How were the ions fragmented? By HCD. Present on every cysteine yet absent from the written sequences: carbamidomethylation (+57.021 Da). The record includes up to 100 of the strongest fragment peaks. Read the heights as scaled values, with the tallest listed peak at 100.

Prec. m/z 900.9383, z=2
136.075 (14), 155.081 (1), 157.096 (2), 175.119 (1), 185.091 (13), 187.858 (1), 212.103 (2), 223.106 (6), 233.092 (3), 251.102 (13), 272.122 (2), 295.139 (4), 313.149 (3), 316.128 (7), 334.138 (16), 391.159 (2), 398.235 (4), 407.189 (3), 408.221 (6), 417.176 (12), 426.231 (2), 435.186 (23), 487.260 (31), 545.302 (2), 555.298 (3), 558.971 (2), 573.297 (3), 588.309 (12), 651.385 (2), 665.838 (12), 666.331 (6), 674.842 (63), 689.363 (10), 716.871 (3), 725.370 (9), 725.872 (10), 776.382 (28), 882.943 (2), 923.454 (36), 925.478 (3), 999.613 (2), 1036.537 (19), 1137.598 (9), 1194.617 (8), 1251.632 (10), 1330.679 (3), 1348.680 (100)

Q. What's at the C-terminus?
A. Arginine, R.

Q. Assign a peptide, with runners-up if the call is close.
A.
#1 YSTTPGGTLFSTTPGGTR, very strong, 99%

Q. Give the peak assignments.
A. {"y_1": 175.119, "y_5": 487.260, "y_6": 588.309, "y_7": 689.363, "y_8": 776.382, "y_9": 923.454, "y_10": 1036.537, "y_11": 1137.598, "y_12": 1194.617, "y_13": 1251.632, "y_14": 1348.680, "y_14++": 674.842, "y_15++": 725.370, "b_2": 251.102, "y_14-H2O": 1330.679, "y_14-H2O++": 665.838, "y_14-NH3++": 666.331, "b_2-H2O": 233.092, "b_3-H2O": 334.138, "b_4-H2O": 435.186, "a_2": 223.106, "internal-PG": 155.081, "internal-PGG": 212.103, "internal-TPGG": 313.149, "internal-PGGTL": 426.231, "imm. Y": 136.075, "y_15++ 13C": 725.872}

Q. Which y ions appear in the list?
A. y1, y5, y6, y7, y8, y9, y10, y11, y12, y13, y14 and y15.